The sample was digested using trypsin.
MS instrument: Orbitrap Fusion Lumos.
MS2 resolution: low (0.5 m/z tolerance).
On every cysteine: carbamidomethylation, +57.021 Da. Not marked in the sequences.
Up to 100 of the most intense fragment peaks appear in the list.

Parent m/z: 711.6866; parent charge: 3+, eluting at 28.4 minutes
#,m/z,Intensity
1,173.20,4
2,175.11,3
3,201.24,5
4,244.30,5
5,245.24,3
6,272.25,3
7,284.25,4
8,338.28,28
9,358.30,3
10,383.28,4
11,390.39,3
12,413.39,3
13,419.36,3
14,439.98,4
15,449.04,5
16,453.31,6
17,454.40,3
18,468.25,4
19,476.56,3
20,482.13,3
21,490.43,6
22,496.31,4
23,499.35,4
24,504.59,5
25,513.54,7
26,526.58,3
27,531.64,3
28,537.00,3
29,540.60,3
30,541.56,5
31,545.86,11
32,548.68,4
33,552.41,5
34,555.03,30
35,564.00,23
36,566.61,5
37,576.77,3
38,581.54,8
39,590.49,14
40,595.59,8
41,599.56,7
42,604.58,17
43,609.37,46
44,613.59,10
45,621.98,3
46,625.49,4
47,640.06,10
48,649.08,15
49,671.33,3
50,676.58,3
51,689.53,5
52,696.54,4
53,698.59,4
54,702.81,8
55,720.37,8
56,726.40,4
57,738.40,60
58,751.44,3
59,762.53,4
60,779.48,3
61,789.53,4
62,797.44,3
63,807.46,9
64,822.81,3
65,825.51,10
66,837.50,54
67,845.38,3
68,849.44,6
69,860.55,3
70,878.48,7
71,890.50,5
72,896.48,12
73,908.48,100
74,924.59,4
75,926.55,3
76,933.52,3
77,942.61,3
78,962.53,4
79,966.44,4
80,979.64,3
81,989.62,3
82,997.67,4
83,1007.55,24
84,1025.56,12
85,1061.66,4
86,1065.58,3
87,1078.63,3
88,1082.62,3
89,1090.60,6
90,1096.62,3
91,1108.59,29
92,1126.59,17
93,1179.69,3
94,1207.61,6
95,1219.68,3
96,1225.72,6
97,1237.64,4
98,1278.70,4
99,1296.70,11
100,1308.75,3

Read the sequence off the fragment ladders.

At charge 3+, a precursor m/z of 711.6866 gives a neutral mass of 2132.038 Da.

Starting from water plus a proton (19.018), the y series reads from the C-terminus:
y1 175.11: +156.09 = R
y2 338.28: +163.17 = Y
y3 453.31: +115.03 = D
y4 552.41: +99.10 = V
y5 609.37: +56.96 = G
y6 738.40: +129.03 = E
y7 837.50: +99.10 = V
y8 908.48: +70.98 = A
y9 1007.55: +99.07 = V
y10 1108.59: +101.04 = T
y11 1237.64: +129.05 = E
y12 1308.75: +71.11 = A
From the last y ion to the intact peptide (MH+): 824.30 = a gap (residues unknown)

The b-ion series, read from the N-terminus, with a start of 1.007 (one proton):
b? 496.31: +495.30 = a gap (residues unknown)
b? 625.49: +129.18 = E
b? 726.40: +100.91 = T
b? 825.51: +99.11 = V
b? 896.48: +70.97 = A
b? 1025.56: +129.08 = E
b? 1126.59: +101.03 = T
b? 1225.72: +99.13 = V
b? 1296.70: +70.98 = A

That gives (495.30 Da)ETVAETVAVEGVDYR; these steps do not settle the rest.

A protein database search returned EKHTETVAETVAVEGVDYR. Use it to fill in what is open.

Gap 495.30 -> EKHT (495.244)
Total: 2132.039 Da calculated, 2132.038 Da from the precursor.

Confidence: 99%
Peak annotations: 175.11 (y1) | 338.28 (y2) | 453.31 (y3) | 496.31 (b4) | 545.86 (y10-18(2+)) | 552.41 (y4) | 555.03 (y10(2+)) | 564.00 (b10(2+)) | 604.58 (b11-18(2+)) | 609.37 (y5) | 613.59 (b11(2+)) | 625.49 (b5) | 640.06 (b12-18(2+)) | 649.08 (b12(2+)) | 720.37 (y6-18) | 726.40 (b6) | 738.40 (y6) | 807.46 (b7-18) | 825.51 (b7) | 837.50 (y7) | 878.48 (b8-18) | 890.50 (y8-18) | 896.48 (b8) | 908.48 (y8) | 1007.55 (y9) | 1025.56 (b9) | 1108.59 (y10) | 1126.59 (b10) | 1207.61 (b11-18) | 1225.72 (b11) | 1237.64 (y11) | 1278.70 (b12-18) | 1296.70 (b12) | 1308.75 (y12)